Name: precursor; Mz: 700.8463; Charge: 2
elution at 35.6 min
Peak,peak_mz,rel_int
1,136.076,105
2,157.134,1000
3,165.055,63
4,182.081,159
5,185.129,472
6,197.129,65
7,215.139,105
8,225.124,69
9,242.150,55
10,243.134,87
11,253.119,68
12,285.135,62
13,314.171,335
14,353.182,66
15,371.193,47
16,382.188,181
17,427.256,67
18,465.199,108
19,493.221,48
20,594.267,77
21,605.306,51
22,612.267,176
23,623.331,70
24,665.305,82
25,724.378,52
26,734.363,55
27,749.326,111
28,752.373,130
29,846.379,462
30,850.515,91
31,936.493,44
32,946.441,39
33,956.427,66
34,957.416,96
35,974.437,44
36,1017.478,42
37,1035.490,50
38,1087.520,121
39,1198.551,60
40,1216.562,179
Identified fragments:
- y1 +Y, 182.081
- y2 +A, 253.119
- y4 +PD, 465.199
- y5 +F, 612.267
- y6 +H, 749.326
- y7 +P, 846.379
- y8 +Q, 974.437
- y9 +L, 1087.520
- y10 +E, 1216.562
- b2 +AI, 185.129
- b3 +E, 314.171
- b4 +L, 427.256
- b8, 936.493
- y8-H2O, 956.427
- y8-NH3, 957.416
- y10-H2O, 1198.551
- a2, 157.134
- int(IE-CO), 215.139
- int(IE-H2O), 225.124
- int(LQ), 242.150
- int(IE), 243.134
- int(HF), 285.135
- int(ELQ-H2O), 353.182
- int(ELQ), 371.193
- int(PHF), 382.188
- int(PHFPD), 594.267
- int(PHFPDA), 665.305
- imm. Y, 136.076
Best hit: AIELQPHFPDAY, 99%
Matched intensity: 86%; Cleavages seen: 9 of 11; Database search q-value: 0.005; Order not fixed by the main ion series: A1-I2, P9-D10

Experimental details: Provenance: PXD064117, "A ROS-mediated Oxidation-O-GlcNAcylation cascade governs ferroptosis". The sample was obtained from Homo sapiens. The study examines how ferroptosis-induced reactive oxygen species oxidise and activate O-GlcNAc transferase (OGT), which O-GlcNAcylates FOXK2 to drive SLC7A11 transcription and ferroptosis resistance in hepatocellular carcinoma. Immunoprecipitated FOXK2 and gel-purified OGT were digested and analysed by LC-MS/MS to map O-GlcNAcylation and oxidation sites. The sample: material: gel band of OGT protein; extract: SDS-PAGE in-gel trypsin digest. Enzyme used for proteolysis: trypsin. The instrument was Orbitrap Fusion Lumos, and the fragmentation method was HCD.